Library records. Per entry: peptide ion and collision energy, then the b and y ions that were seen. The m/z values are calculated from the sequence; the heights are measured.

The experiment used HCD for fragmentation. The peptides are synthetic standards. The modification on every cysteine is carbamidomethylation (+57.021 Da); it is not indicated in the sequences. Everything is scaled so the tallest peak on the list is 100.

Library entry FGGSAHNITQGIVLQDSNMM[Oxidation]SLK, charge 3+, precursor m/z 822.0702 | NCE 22
1395.738	6 <b14>
1282.654	29 <b13>
1281.618	20 <y11>
1183.585	43 <b12>
1182.549	36 <y10>
1103.007	2 <b21^2>
1069.465	52 <y9>
1059.491	4 <b20^2>
1013.480	7 <b10>
985.973	4 <b19^2>
941.407	48 <y8>
920.453	3 <b18^2>
885.421	4 <b9>
863.431	2 <b17^2>
840.918	1 <y15^2>
826.380	24 <y7>
819.915	10 <b16^2>
784.374	8 <b8>
762.402	17 <b15^2>
739.348	9 <y6>
726.365	2 <y13^2>
698.373	25 <b14^2>
697.855	2 <y12^2>
671.290	2 <b7>
641.831	100 <b13^2>
641.312	17 <y11^2>
625.305	5 <y5>
592.296	84 <b12^2>
591.778	29 <y10^2>
557.247	1 <b6>
535.754	58 <b11^2>
535.236	15 <y9^2>
507.244	5 <b10^2>
494.264	5 <y4>
443.214	1 <b9^2>
347.229	14 <y3>
260.197	6 <y2>
147.113	11 <y1>

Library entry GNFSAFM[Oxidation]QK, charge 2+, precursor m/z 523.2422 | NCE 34
874.413	26 <y7>
727.344	100 <y6>
640.312	80 <y5>
569.275	58 <y4>
477.209	3 <b5>
437.710	4 <y7^2>
422.207	37 <y3>
406.172	1 <b4>
320.660	1 <y5^2>
319.140	15 <b3>
275.171	23 <y2>
172.072	95 <b2>
147.113	11 <y1>

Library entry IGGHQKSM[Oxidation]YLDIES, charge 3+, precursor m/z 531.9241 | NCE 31
1246.589	4 <b11>
1018.477	5 <b9>
855.414	2 <b8>
744.861	4 <b13^2>
680.340	20 <b12^2>
623.798	100 <b11^2>
621.347	2 <b6>
615.290	6 <y10^2>
566.284	13 <b10^2>
509.742	10 <b9^2>
493.252	8 <b5>
428.211	4 <b8^2>
365.193	8 <b4>
235.092	2 <y2>
171.113	2 <b2>
106.050	46 <y1>

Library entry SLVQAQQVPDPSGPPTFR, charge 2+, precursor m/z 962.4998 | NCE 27
1624.808	1 <y15>
1496.749	6 <y14>
1425.712	7 <y13>
1307.659	1 <b13>
1297.654	9 <y12>
1250.638	1 <b12>
1169.595	18 <y11>
1070.526	100 <y10>
1066.553	1 <b10>
973.474	3 <y9>
951.526	1 <b9>
862.442	1 <y16^2>
858.447	55 <y8>
854.473	27 <b8>
812.908	3 <y15^2>
761.394	1 <y7>
755.405	15 <b7>
748.878	1 <y14^2>
713.360	1 <y13^2>
674.362	8 <y6>
627.346	9 <b6>
617.341	8 <y5>
585.301	1 <y11^2>
535.767	1 <y10^2>
520.288	1 <y4>
499.287	12 <b5>
428.250	8 <b4>
423.235	1 <y3>
322.187	1 <y2>
300.192	8 <b3>
201.123	10 <b2>
175.119	4 <y1>

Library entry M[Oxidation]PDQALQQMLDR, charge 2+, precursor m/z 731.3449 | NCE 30
1314.647	17 <y11>
1217.594	52 <y10>
1102.567	70 <y9>
974.509	94 <y8>
903.472	100 <y7>
790.388	95 <y6>
662.329	44 <y5>
657.827	27 <y11^2>
534.270	34 <y4>
488.181	13 <b4>
403.230	16 <y3>
360.122	14 <b3>
290.146	31 <y2>
245.095	11 <b2>
175.119	87 <y1>

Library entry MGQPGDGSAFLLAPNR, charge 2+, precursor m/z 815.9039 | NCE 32
1314.680	100 <y13>
1217.627	26 <y12>
1160.606	12 <y11>
1045.579	34 <y10>
988.557	10 <y9>
901.525	18 <y8>
830.488	28 <y7>
683.420	20 <y6>
657.844	54 <y13^2>
570.336	26 <y5>
457.252	48 <y4>
386.215	44 <y3>
317.128	21 <b3>
189.069	8 <b2>
175.119	13 <y1>

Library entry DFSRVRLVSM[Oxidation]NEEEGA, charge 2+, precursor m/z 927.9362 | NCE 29
973.558	3 <b8>
883.412	7 <b15^2>
870.423	100 <y15^2>
854.902	36 <b14^2>
796.888	5 <y14^2>
790.380	22 <b13^2>
761.405	3 <b6>
725.859	15 <b12^2>
661.338	2 <b11^2>
605.304	3 <b5>
604.316	4 <b10^2>
506.236	5 <b4>
147.076	2 <y2>

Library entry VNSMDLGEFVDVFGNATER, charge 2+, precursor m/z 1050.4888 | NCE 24
1668.786	28 <y15>
1553.759	20 <y14>
1440.675	100 <y13>
1383.654	28 <y12>
1306.598	13 <b12>
1254.611	79 <y11>
1207.530	11 <b11>
1107.543	56 <y10>
1092.503	12 <b10>
1008.474	88 <y9>
993.435	17 <b9>
900.417	8 <y16^2>
893.448	26 <y8>
846.366	15 <b8>
794.379	94 <y7>
717.324	13 <b7>
660.302	17 <b6>
647.311	63 <y6>
590.289	12 <y5>
547.218	26 <b5>
476.246	14 <y4>
405.209	15 <y3>
301.151	25 <b3>
214.119	15 <b2>
175.119	11 <y1>

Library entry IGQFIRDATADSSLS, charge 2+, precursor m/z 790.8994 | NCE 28
1467.707	2 <y14>
1410.686	1 <y13>
1362.665	47 <b13>
1282.627	7 <y12>
1275.633	22 <b12>
1188.601	41 <b11>
1135.559	6 <y11>
1073.574	38 <b10>
1022.475	10 <y10>
1002.537	33 <b9>
901.489	29 <b8>
830.452	8 <b7>
738.378	2 <b14^2>
715.425	11 <b6>
681.836	12 <b13^2>
680.310	2 <y7>
641.817	2 <y12^2>
638.320	29 <b12^2>
594.804	100 <b11^2>
579.262	6 <y6>
559.324	7 <b5>
537.291	15 <b10^2>
508.225	3 <y5>
501.772	16 <b9^2>
451.248	3 <b8^2>
446.240	16 <b4>
393.198	5 <y4>
306.166	6 <y3>
299.171	31 <b3>
219.134	36 <y2>
171.113	6 <b2>
106.050	1 <y1>

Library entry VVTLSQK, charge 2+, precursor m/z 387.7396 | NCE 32
675.404	23 <y6>
576.335	100 <y5>
475.287	19 <y4>
362.203	75 <y3>
300.192	2 <b3>
275.171	16 <y2>
199.144	31 <b2>
147.113	26 <y1>

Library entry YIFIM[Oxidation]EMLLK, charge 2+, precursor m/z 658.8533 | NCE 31
1040.552	100 <y8>
893.483	44 <y7>
780.399	56 <y6>
424.223	25 <b3>
373.281	8 <y3>
277.155	62 <b2>
260.197	10 <y2>
147.113	13 <y1>

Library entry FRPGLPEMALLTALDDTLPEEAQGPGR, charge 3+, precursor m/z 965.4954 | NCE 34
1955.031	1 <b18>
1841.947	1 <b17>
1740.899	1 <b16>
1669.803	2 <y16>
1625.872	1 <b15>
1568.755	2 <y15>
1510.845	2 <b14>
1497.718	5 <y14>
1397.761	5 <b13>
1384.634	12 <y13>
1326.724	3 <b12>
1269.607	7 <y12>
1225.676	8 <b11>
1155.588	4 <b21^2>
1154.580	8 <y11>
1112.592	13 <b10>
1053.532	10 <y10>
999.508	13 <b9>
940.448	100 <y9>
928.471	4 <b8>
921.477	2 <b17^2>
870.953	1 <b16^2>
843.396	5 <y8>
813.440	1 <b15^2>
797.430	4 <b7>
755.926	1 <b14^2>
714.353	11 <y7>
699.384	4 <b13^2>
663.866	7 <b12^2>
613.342	6 <b11^2>
585.310	14 <y6>
577.794	1 <y11^2>
571.335	10 <b5>
556.800	14 <b10^2>
527.270	2 <y10^2>
514.273	8 <y5>
500.258	18 <b9^2>
470.728	19 <y9^2>
464.739	5 <b8^2>
458.251	1 <b4>
399.219	1 <b7^2>
386.215	19 <y4>
329.193	6 <y3>
304.177	8 <b2>
286.171	3 <b5^2>
232.140	1 <y2>
175.119	3 <y1>